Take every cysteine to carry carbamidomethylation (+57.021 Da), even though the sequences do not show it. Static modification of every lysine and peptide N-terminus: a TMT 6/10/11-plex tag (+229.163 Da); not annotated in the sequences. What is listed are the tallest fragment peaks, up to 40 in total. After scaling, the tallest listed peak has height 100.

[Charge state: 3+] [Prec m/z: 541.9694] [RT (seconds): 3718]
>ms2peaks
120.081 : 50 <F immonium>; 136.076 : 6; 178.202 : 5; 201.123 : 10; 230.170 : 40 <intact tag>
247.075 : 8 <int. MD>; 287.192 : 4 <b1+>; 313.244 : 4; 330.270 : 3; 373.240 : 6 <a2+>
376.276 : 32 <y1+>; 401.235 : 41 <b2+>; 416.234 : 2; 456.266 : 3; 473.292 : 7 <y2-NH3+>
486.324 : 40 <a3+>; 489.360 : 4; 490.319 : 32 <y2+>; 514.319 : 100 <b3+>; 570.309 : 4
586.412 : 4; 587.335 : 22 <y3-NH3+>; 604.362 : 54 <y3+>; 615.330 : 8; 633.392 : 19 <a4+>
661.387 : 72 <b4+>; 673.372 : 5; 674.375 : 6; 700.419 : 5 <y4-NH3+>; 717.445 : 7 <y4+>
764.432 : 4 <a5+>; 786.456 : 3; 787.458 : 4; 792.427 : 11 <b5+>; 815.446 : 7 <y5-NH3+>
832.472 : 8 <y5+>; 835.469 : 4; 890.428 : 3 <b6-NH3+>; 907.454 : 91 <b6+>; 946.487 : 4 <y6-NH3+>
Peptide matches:
1. GNLFMDINNK: very high
Molecular formula: C66[13C]8H120N16[15N]2O20S; Calculated mass: 1622.8856 Da; Bonds covered: 9 of 9; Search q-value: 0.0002; Protein: Kininogen-1 (Kng1, O08677); Neutral mass: 1622.886 Da; Residues whose order the peaks leave open: none

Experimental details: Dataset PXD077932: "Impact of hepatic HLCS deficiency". The analysed material came from Mus musculus. Experimental condition: run type: fraction series; material: liver; genotype: Hlcs floxed; time: 24 h fasted; tmt mix: eGFP-injected control and iCre-injected Hlcs liver knockout; fraction: 11. The peptides come from proteins digested with trypsin. Acquired on Orbitrap Fusion Lumos with HCD.